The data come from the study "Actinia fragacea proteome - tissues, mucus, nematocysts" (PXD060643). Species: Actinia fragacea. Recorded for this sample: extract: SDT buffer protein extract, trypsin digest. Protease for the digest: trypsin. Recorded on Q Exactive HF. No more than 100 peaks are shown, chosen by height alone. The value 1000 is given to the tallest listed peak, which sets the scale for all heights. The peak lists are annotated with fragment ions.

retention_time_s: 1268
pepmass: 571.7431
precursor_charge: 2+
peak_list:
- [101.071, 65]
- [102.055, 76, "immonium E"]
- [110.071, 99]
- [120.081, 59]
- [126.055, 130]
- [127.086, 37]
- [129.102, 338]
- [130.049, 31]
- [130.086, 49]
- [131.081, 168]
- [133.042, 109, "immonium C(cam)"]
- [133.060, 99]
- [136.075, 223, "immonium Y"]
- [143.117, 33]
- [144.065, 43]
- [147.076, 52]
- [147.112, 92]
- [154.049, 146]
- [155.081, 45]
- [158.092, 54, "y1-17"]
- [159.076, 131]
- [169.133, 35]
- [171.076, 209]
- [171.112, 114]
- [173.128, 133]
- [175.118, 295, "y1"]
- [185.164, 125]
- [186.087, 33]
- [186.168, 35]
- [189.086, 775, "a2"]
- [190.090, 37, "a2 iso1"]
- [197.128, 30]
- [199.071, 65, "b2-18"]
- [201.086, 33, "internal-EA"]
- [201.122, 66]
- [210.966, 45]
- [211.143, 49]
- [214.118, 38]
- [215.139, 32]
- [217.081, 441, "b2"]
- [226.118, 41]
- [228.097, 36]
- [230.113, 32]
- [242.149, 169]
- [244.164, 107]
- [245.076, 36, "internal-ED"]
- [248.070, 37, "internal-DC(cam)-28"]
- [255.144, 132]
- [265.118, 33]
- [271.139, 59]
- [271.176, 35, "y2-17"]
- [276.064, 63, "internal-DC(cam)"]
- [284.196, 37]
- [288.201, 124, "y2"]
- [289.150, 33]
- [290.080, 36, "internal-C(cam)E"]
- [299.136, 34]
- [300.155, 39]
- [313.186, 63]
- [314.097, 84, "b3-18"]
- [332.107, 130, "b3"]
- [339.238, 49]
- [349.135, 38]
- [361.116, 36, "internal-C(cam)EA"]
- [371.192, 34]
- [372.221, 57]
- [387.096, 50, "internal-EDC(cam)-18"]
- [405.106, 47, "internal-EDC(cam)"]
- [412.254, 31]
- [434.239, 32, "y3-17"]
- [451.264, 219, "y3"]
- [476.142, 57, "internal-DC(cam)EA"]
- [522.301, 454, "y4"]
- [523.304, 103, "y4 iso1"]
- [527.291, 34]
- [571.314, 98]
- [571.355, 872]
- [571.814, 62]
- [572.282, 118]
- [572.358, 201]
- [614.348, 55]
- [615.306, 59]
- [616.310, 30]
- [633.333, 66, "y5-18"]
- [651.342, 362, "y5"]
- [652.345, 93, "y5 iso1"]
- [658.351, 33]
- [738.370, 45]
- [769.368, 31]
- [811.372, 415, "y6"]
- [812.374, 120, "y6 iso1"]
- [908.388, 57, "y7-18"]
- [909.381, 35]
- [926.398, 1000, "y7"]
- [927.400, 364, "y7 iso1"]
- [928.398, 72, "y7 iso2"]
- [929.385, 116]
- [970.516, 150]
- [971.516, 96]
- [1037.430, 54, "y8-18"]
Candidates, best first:
#1 SEDC(cam)EAYIR - 99%
Bond coverage: 7 of 8; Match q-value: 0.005; Protein: Golgi apparatus protein 1-like isoform X1 (LOC116292546, A0A6P8HIS0); Residues: 947-955; Observed mass: 1141.472 Da; Specificity: one end was not made by the enzyme; Order not fixed by the main ion series: S1-E2